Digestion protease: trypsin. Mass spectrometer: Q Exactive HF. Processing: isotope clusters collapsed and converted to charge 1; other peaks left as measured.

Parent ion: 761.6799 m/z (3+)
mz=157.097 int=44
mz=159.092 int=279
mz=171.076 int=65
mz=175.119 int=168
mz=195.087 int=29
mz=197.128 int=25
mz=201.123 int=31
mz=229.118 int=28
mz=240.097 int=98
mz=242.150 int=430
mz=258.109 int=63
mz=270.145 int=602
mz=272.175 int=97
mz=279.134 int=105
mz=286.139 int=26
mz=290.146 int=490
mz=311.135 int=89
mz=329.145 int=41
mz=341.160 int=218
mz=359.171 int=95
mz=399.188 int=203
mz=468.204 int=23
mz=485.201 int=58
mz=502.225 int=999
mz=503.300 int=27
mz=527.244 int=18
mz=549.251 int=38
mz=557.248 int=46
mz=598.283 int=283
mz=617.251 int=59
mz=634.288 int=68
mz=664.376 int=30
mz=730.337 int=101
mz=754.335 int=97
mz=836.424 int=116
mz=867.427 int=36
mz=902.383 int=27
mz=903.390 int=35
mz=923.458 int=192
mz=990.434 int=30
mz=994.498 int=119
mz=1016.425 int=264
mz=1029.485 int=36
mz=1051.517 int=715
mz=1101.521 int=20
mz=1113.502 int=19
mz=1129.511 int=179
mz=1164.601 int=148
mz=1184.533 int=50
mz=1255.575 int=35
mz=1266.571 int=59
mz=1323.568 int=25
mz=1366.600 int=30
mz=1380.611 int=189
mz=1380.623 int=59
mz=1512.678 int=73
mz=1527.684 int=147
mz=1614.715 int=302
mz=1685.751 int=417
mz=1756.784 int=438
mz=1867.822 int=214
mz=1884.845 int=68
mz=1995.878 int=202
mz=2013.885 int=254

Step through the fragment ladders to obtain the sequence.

Precursor m/z 761.6799 at 3+ works out to 2282.018 Da neutral mass.

y ions, from the C-terminus, starting at water plus a proton (19.018):
y1 175.119: +156.101 = R
y2 290.146: +115.027 = D
y4 502.225: +212.079 = a gap that could be D + P
y5 617.251: +115.026 = D
y6 730.337: +113.086 = L/I
y8 902.383: +172.046 = a gap that could be D + G
y9 1016.425: +114.042 = N
y10 1129.511: +113.086 = L/I
y11 1266.571: +137.060 = H
y ion 1380.611: +114.040 = possibly N, or G + G
y ion 1527.684: +147.073 = F
y ion 1614.715: +87.031 = S
y ion 1685.751: +71.036 = A
y ion 1756.784: +71.033 = A
y ion 1884.845: +128.061 = Q
y ion 2013.885: +129.040 = E
Between the last y ion and the whole peptide (MH+): 269.14 = a gap that this step does not resolve

Starting from a proton (1.007), the b series reads from the N-terminus:
b ion 171.076: +170.069 = a gap that this step does not resolve
b ion 270.145: +99.069 = V
b ion 399.188: +129.043 = E
b ion 527.244: +128.056 = Q
b ion 598.283: +71.039 = A

Together the steps give [170.069 Da]VEQAASF[114.040 Da]HLN[172.046 Da]LD[212.079 Da]DR, with each open stretch written as its mass. Any L could be I.

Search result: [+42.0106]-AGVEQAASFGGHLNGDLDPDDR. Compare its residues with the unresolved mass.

170.069: [+42.0106]-AG, 170.069 by calculation
114.040: GG, 114.043 by calculation
172.046: GD, 172.048 by calculation
212.079: PD, 212.080 by calculation
The peptide's calculated mass is 2282.020 Da.

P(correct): 99%
Explained peaks: internal GV at 157.097, b2 at 171.076, y1 at 175.119, internal GH at 195.087, internal VE-28 at 201.123, internal VE at 229.118, internal EQ-18 at 240.097, a3 at 242.150, internal EQ at 258.109, b3 at 270.145, internal GVE at 286.139, y2 at 290.146, internal EQA-18 at 311.135, internal EQA at 329.145, b4 at 399.188, y4-17 at 485.201, y4 at 502.225, b5 at 527.244, b6 at 598.283, y5 at 617.251, y6 at 730.337, y8 at 902.383, y9 at 1016.425, y10 at 1129.511, y11 at 1266.571, y13 at 1380.611, y14 at 1527.684, y15 at 1614.715, y16 at 1685.751, y17 at 1756.784, y18-17 at 1867.822, y18 at 1884.845, y19-18 at 1995.878, y19 at 2013.885